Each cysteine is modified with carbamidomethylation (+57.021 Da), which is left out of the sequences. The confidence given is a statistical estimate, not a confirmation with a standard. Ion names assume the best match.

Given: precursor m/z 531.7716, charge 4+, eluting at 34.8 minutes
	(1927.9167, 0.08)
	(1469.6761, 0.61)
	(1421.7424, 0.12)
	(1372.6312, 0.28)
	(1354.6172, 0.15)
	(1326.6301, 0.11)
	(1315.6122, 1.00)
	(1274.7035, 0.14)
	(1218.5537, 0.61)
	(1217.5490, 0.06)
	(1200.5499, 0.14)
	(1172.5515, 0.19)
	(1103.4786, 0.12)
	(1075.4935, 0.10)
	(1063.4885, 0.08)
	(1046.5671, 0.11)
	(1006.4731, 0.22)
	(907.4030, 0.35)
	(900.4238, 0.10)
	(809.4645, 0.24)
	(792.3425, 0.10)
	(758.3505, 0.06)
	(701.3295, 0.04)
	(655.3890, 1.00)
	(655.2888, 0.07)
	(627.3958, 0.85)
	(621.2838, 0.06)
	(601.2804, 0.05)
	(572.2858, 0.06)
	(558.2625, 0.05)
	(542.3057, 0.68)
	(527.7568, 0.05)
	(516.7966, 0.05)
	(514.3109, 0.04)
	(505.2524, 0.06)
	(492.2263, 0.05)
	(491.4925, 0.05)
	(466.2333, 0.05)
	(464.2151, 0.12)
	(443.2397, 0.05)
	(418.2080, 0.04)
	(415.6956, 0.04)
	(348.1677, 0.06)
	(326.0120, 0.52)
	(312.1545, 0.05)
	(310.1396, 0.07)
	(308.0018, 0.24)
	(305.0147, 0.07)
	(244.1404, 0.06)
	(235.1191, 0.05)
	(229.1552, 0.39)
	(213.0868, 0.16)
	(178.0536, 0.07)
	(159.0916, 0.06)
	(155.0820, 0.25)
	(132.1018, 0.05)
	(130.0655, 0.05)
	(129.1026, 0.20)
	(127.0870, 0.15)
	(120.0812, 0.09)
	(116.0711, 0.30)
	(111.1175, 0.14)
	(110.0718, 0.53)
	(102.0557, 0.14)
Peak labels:
110.0718 → H immonium
116.0711 → y1
127.0870 → internal PG-CO
155.0820 → internal PG
213.0868 → internal PD
235.1191 → y2-H2O
244.1404 → b2
310.1396 → internal PPD
312.1545 → internal PDV
348.1677 → y6^2+
464.2151 → internal PGPPD
514.3109 → a5
542.3057 → b5
558.2625 → y5
621.2838 → internal PPDVPD
627.3958 → a6
655.2888 → internal PDHAAY
655.3890 → b6
792.3425 → y7-H2O
809.4645 → b8
907.4030 → y8
1006.4731 → y9
1200.5499 → y11-H2O
1218.5537 → y11
1315.6122 → y12
1354.6172 → y13-H2O
1372.6312 → y13
1469.6761 → y14
Candidate: SRQLGLPGPPDVPDHAAYHP
Confidence in the match: confident, 99%
Modifications: none
Calculated mass: 2123.0548 Da
Error: +1.2 ppm
Intensity explained: 68%
Bonds covered: 11 of 19
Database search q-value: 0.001
Residues the ladder does not order: S1-R2, Q3-G5, P10-D11, P13-D14, A16-H19

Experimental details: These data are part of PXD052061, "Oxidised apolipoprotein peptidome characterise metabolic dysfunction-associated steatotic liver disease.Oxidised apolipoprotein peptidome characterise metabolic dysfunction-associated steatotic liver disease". The sample derives from Homo sapiens. Serum from patients with biopsy-confirmed metabolic dysfunction-associated steatotic liver disease (MASLD) and matched healthy controls was profiled by untargeted low molecular weight proteomics and peptidomics. The goal was to find circulating peptides, especially oxidised apolipoprotein fragments, that distinguish MASLD from controls and relate to disease stage and metabolic features. Experimental condition: material: serum. These are peptides measured without any protease digest. Mass spectrometer: Q Exactive.